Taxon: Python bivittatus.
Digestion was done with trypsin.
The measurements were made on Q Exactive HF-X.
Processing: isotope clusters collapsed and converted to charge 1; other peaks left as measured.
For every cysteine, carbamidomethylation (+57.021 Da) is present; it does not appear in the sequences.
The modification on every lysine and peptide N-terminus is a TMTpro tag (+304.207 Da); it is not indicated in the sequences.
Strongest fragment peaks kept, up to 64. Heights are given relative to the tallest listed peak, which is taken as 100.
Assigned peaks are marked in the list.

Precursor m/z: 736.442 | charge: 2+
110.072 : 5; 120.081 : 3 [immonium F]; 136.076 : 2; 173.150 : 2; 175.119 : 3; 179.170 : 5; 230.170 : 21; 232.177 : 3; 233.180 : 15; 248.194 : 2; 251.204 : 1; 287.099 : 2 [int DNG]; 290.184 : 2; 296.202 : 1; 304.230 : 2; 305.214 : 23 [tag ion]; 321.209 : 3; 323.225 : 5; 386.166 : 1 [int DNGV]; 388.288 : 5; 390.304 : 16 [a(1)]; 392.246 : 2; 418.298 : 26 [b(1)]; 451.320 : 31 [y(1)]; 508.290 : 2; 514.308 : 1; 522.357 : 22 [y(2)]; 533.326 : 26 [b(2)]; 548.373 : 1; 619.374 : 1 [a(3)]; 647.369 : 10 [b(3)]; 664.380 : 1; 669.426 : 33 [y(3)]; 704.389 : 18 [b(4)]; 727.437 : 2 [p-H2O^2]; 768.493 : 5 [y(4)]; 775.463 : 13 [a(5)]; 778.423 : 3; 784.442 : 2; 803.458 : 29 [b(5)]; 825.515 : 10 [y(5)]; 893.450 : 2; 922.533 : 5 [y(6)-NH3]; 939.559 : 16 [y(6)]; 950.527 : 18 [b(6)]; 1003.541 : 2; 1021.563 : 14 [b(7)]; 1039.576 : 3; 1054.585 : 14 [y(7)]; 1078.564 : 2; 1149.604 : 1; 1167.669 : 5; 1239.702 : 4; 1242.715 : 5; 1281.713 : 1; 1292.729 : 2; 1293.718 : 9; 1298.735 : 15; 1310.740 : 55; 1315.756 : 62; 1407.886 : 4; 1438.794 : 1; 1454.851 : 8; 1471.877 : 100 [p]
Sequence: IDNGVFAK
Estimated confidence: 99%
Modifications: only the fixed ones; Formula: C55[13C]14H112N12[15N]4O18; Calculated monoisotopic mass: 1470.8692 Da; Backbone bonds with an ion: 7 of 7; From protein: Osteomodulin (OMD, A0A9F5IXR2); Organism: Python bivittatus; Order not fixed by the main ion series: none